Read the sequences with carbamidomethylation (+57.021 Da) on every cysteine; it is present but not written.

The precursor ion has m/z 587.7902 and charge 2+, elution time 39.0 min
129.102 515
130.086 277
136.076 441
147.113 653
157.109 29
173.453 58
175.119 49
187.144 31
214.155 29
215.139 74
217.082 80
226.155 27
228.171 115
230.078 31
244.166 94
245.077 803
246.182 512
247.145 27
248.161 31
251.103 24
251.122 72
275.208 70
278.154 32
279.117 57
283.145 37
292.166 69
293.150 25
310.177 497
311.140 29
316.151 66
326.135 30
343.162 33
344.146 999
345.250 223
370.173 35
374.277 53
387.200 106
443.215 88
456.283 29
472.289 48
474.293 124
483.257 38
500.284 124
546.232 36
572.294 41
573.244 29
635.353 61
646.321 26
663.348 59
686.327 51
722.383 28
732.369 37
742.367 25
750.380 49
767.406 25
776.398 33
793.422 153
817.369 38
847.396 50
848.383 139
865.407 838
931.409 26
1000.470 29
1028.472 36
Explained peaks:
| m/z | ion |
|---|---|
| 147.113 | y1 +K |
| 310.177 | y2 +Y |
| 387.200 | b3 +RTE |
| 500.284 | b4 +I |
| 663.348 | b5 +Y |
| 750.380 | b6 +S |
| 865.407 | b7 +D |
| 1028.472 | b8 +Y |
| 129.102 | y1-H2O |
| 130.086 | y1-NH3 |
| 292.166 | y2-H2O |
| 293.150 | y2-NH3 |
| 1000.470 | y8-H2O |
| 370.173 | b3-NH3 |
| 483.257 | b4-NH3 |
| 646.321 | b5-NH3 |
| 732.369 | b6-H2O |
| 847.396 | b7-H2O |
| 848.383 | b7-NH3 |
| 472.289 | a4 |
| 635.353 | a5 |
| 722.383 | a6 |
| 251.103 | int. YS |
| 136.076 | imm. Y |
Peptide candidates:
#1 RTEIYSDYK (0.99)
PTMs: none | Monoisotopic mass: 1173.5666 Da | Mass error: -0.6 ppm | Explained intensity: 49% | Cleavages seen: 6 of 8 | Protein: DNA polymerase I (polA, D5RBN6) | Species: Fusobacterium nucleatum

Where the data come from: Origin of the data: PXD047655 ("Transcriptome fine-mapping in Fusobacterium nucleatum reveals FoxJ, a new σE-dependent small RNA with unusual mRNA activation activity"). The sample is from Fusobacterium nucleatum subsp. nucleatum ATCC 23726. The proteins underwent trypsin digestion. The spectra come from Orbitrap Fusion, and fragmentation was by HCD.